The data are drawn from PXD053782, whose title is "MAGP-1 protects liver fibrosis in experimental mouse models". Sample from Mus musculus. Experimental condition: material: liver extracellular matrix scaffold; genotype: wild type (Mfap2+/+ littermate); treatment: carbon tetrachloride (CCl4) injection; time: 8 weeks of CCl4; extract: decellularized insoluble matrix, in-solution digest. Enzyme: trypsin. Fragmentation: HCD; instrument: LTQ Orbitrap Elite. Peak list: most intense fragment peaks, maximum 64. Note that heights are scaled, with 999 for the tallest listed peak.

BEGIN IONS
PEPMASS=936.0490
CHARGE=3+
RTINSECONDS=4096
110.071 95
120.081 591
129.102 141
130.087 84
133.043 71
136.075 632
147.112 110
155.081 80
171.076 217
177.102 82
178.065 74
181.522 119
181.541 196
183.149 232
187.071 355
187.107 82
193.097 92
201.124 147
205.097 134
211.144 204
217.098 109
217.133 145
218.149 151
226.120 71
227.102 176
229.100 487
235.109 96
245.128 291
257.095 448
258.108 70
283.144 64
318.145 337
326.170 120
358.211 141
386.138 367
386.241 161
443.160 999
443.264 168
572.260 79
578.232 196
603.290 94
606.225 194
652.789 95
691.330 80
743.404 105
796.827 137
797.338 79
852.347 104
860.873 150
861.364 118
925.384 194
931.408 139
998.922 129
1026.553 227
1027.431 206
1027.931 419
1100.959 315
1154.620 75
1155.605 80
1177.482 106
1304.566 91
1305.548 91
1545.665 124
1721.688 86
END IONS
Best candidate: C[Pyro-carbamidomethyl]LEGYFGFEQC[Carbamidomethyl]QGC[Carbamidomethyl]RPC[Carbamidomethyl]AC[Carbamidomethyl]GPAAK (prob. 0.75)
Measured neutral mass: 2805.125 Da
Ion assignments: F immonium (120.081), y1-H2O (129.102), y1-NH3 (130.087), C(cam) immonium (133.043), Y immonium (136.075), y1 (147.112), int. GP (155.081), int. FG-CO (177.102), int. EG (187.071), y2-NH3 (201.124), int. FG (205.097), y2 (218.149), int. GPA (226.120), a2 (229.100), b2 (257.095), int. EQ (258.108), b3 (386.138), y4 (386.241), b4 (443.160), y5 (443.264), a5 (578.232), y6 (603.290), b5 (606.225), y12^2 (652.789), y14^2 (796.827), y15-NH3^2 (852.347), y15^2 (860.873), y16^2 (925.384), y9 (931.408), y17^2 (998.922), y18^2 (1027.431), y18^2 13C (1027.931), y19^2 (1100.959), y12 (1304.566)